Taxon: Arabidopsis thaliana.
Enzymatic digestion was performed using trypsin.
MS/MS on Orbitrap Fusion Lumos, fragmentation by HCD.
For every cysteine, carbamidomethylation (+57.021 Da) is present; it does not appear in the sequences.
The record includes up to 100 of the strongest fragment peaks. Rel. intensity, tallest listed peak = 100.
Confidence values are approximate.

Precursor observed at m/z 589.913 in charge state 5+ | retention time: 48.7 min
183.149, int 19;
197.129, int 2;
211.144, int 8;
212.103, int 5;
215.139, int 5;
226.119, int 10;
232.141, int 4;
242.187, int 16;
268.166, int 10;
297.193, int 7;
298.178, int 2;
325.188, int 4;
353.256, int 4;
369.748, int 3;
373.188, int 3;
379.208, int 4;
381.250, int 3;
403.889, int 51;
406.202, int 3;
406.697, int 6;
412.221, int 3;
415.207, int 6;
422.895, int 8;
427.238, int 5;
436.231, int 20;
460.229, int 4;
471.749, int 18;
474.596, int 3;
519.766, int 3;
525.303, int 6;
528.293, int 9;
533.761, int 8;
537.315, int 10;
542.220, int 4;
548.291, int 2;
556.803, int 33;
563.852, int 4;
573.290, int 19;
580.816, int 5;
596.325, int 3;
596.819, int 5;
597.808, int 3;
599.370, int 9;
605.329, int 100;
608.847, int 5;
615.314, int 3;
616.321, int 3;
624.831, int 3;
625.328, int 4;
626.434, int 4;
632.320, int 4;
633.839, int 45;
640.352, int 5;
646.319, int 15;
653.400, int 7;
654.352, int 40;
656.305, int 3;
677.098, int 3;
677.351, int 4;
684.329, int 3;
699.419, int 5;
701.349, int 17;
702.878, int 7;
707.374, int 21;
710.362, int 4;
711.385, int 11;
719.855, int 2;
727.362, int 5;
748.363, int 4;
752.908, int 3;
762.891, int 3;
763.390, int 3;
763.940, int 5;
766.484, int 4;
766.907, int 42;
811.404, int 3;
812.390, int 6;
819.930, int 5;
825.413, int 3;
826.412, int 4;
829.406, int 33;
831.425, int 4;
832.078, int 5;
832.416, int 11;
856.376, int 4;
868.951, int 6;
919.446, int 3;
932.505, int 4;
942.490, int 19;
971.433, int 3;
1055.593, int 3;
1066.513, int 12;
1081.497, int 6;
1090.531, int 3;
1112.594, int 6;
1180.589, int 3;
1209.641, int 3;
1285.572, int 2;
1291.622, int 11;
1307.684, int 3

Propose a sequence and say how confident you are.
IKPISGGIPHCFPQFGPGLIQQHGFGR
Confidence: 99%

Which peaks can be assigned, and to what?
- 232.14: y2
- 379.21: y3
- 436.23: y4
- 573.29: y5
- 701.35: y6
- 829.41: y7
- 415.21: y7²⁺
- 942.49: y8
- 471.75: y8²⁺
- 528.29: y9²⁺
- 1112.59: y10
- 556.80: y10²⁺
- 1209.64: y11
- 605.33: y11²⁺
- 403.89: y11³⁺
- 633.84: y12²⁺
- 422.90: y12³⁺
- 707.37: y13²⁺
- 819.93: y15²⁺
- 1090.53: y19²⁺
- 727.36: y19³⁺
- 832.08: y23³⁺
- 242.19: b2
- 653.40: b7
- 766.48: b8
- 580.82: b11²⁺
- 1307.68: b12
- 654.35: b12²⁺
- 702.88: b13²⁺
- 766.91: b14²⁺
- 868.95: b16²⁺
- 684.33: y6-NH3
- 406.70: y7-NH3²⁺
- 548.29: y10-NH3²⁺
- 596.82: y11-NH3²⁺
- 625.33: y12-NH3²⁺
- 762.89: y14-NH3²⁺
- 183.15: PI-CO internal
- 211.14: PI internal
- 212.10: GPG internal
- 226.12: PQ internal
- 268.17: GIP internal
- 298.18: PIS internal
- 325.19: GGIP internal
- 373.19: FPQ internal
- 381.25: PGLI internal
- 412.22: PISGG internal
- 525.30: PISGGI internal
- 542.22: PHCF internal
- 763.39: y14-NH3²⁺ 13C
- 832.42: y23³⁺ 13C

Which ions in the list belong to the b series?
b2, b7, b8, b11, b12, b13, b14 and b16.

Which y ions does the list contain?
y2, y3, y4, y5, y6, y7, y8, y9, y10, y11, y12, y13, y15, y19 and y23.

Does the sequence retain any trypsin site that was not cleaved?
Missed cleavages: none.